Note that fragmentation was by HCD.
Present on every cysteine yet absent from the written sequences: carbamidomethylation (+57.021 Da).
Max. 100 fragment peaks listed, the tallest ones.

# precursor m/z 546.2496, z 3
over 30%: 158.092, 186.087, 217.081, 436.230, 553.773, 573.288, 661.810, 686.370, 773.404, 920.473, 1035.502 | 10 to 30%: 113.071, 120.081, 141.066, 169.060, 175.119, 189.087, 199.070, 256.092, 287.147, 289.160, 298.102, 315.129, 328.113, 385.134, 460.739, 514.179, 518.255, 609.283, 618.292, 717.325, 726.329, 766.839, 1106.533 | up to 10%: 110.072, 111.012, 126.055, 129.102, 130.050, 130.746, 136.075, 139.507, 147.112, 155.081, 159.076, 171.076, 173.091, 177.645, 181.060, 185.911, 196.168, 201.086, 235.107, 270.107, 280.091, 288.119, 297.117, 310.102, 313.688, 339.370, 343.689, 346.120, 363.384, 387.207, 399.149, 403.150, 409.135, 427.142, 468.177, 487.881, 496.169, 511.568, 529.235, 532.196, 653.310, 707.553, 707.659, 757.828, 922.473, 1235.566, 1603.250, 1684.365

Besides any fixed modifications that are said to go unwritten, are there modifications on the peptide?
No modifications to list.

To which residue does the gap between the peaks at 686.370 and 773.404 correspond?
Peak-to-peak difference 87.034; matches serine (S), residue mass 87.032.

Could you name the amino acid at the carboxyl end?
That is arginine (R).

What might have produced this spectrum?
NAESEADFSIHFNR [99%]

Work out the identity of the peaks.
573.288 y4; 158.092 a2; 773.404 y6; 436.230 y3; 186.087 b2; 553.773 y9++; 920.473 y7; 686.370 y5; 1035.502 y8; 661.810 y11++; 217.081 int(ES); 1106.533 y9; 315.129 b3; 189.087 int(ES-CO); 460.739 y7++; 717.325 y12-H2O++; 726.329 y12++; 518.255 y8++; 289.160 y2; 618.292 y10++; 169.060 b2-NH3; 287.147 y4++; 199.070 int(ES-H2O); 609.283 y10-H2O++; 514.179 b5-NH3; 298.102 b3-NH3; 120.081 imm F; 175.119 y1; 385.134 b4-NH3; 201.086 int(AE); 270.107 int(AES-H2O); 173.091 int(AE-CO); 387.207 y6++; 288.119 int(AES); 110.072 imm H; 1235.566 y10; 343.689 y5++; 297.117 b3-H2O; 235.107 int(FS)

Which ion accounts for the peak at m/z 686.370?
Peak m/z 686.370 -> y5: the last 5 residues (IHFNR), charge 1+.

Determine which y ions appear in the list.
y1, y2, y3, y4, y5, y6, y7, y8, y9, y10, y11 and y12.

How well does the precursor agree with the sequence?
Calc. m/z 546.2499, error -0.5 ppm.

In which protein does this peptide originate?
Centrosomal protein of 170 kDa (CEP170, Q5SW79), residues 1557 to 1570 (not unique: other genes encoding it, 1).